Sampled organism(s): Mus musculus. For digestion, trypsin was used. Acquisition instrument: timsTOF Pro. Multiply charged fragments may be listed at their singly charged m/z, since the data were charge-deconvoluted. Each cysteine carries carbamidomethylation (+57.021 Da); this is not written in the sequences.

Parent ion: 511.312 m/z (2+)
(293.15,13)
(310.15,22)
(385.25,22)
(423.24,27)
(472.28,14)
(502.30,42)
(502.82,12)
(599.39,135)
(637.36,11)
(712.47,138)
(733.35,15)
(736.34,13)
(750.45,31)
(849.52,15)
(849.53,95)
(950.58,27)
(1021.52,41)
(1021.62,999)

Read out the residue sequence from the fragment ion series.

Precursor m/z 511.312, charge 2+, neutral mass 1020.609 Da.

y series (read from the C-terminus; start 19.018, water plus a proton):
y? 385.25: +366.23 = a stretch that the mass alone does not identify
y? 599.39: +214.14 = a mass that would fit L/I + T
y? 712.47: +113.08 = L/I
y? 849.53: +137.06 = H
y? 950.58: +101.05 = T
Step from the final y ion to the whole peptide (MH+): 71.04 = A

b ladder (N-terminus first), start = proton (1.007):
b? 310.15: +309.14 = a stretch that the mass alone does not identify
b? 423.24: +113.09 = L/I
b? 637.36: +214.12 = a mass that would fit L/I + T
b? 750.45: +113.09 = L/I
Difference between MH+ less water and the last b ion: 253.16 = a mass that would fit P + R

Sequence with mass gaps: ATHL[gap 214.12]L[gap 253.16]. I and L are not distinguished.

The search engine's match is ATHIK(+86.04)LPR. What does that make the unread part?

The gap of 214.12 is K(+86.04), calculated 214.132.
The gap of 253.16 is PR, calculated 253.154.
Its calculated mass is 1020.608 Da, and the precursor gives 1020.609.

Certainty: 0.90
Peaks accounted for:
| m/z | ion |
|---|---|
| 310.15 | b3 |
| 385.25 | y3 |
| 423.24 | b4 |
| 502.30 | prec-H2O^2 |
| 599.39 | y4 |
| 637.36 | b5 |
| 712.47 | y5 |
| 750.45 | b6 |
| 849.53 | y6 |
| 950.58 | y7 |
| 1021.62 | prec |